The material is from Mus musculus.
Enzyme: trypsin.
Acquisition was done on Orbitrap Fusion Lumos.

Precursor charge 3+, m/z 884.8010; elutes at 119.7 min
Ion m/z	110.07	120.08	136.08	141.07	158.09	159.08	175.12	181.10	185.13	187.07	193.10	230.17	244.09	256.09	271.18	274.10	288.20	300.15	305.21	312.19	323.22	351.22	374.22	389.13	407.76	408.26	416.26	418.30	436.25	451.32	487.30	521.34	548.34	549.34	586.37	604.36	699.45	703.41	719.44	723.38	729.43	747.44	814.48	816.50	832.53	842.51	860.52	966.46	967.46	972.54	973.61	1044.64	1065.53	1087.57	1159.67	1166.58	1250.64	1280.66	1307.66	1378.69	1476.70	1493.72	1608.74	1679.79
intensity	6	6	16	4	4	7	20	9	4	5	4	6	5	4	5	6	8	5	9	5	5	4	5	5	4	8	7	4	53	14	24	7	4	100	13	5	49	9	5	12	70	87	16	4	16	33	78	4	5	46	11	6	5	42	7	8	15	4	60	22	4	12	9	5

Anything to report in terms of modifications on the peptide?
Yes, the peptide has a TMTpro tag on the N-terminus and deamidation on N9.

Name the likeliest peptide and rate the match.
1. (tmtpro)-MLPTIIADN(deam)AGYDSADLVAQLR | 0.99

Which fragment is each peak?
549.34 [b2], 747.44 [b4], 860.52 [b5], 729.43 [b4-H2O], 1307.66 [y12], 436.25 [b1], 699.45 [y6], 972.54 [y9], 1087.57 [y10], 842.51 [b5-H2O], 487.30 [y4], 1378.69 [y13], 175.12 [y1], 814.48 [y7], 832.53 [a5], 136.08 [imm(Y)], 1250.64 [y11], 586.37 [y5], 1493.72 [y14], 973.61 [b6], 1608.74 [y15], 305.21 [intact tag], 408.26 [a1], 288.20 [y2], 1159.67 [b8], 521.34 [a2], 159.08 [internal-SA], 416.26 [y3], 1044.64 [b7], 274.10 [internal-DSA], 300.15 [internal-IAD], 187.07 [internal-AD], 271.18 [y2-NH3], 719.44 [a4], 244.09 [internal-N(deam)AG], 389.13 [internal-DSAD], 1679.79 [y16], 185.13 [internal-IA], 158.09 [y1-NH3], 141.07 [internal-SA-H2O], 256.09 [internal-DSA-H2O], 1476.70 [y14-NH3]

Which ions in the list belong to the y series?
y1, y2, y3, y4, y5, y6, y7, y9, y10, y11, y12, y13, y14, y15 and y16.

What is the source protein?
T-complex protein 1 subunit beta (Cct2, P80314), residues 445 to 466.

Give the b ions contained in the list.
b1, b2, b4, b5, b6, b7 and b8.

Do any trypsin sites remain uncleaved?
Missed sites: 0.